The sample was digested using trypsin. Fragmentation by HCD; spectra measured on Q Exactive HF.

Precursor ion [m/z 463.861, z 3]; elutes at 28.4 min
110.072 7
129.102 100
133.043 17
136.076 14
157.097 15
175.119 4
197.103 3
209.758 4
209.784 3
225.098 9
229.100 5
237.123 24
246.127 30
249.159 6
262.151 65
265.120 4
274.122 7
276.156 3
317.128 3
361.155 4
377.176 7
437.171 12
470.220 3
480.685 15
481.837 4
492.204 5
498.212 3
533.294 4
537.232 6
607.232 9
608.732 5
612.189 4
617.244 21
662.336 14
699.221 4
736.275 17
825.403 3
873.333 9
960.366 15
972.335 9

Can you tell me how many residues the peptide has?
Length: 12 residues.

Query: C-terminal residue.
The residue is arginine (R).

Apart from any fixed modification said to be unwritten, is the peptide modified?
Reportable modification: yes; carbamidomethylation on C3.

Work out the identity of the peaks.
175.119: y1 +R, 262.151: y2 +S, 377.176: y3 +D, 492.204: y4 +D, 607.232: y5 +D, 736.275: y6 +E, 873.333: y7 +H, 437.171: y7²⁺, 960.366: y8 +S, 480.685: y8²⁺, 537.232: y9²⁺ +L, 617.244: y10²⁺ +C[Carbamidomethyl], 157.097: b2 +GV, 317.128: b3 +C[Carbamidomethyl], 608.732: y10-NH3²⁺, 129.102: a2, 197.103: int SH-CO, 225.098: int SH, 246.127: int C[Carbamidomethyl]L-CO, 274.122: int C[Carbamidomethyl]L, 361.155: int C[Carbamidomethyl]LS, 498.212: int C[Carbamidomethyl]LSH, 110.072: Imm-H, 133.043: Imm-C(cam)

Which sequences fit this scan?
GVC[Carbamidomethyl]LSHEDDDSR - high, 99%

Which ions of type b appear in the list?
b2 and b3.

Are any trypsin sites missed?
No.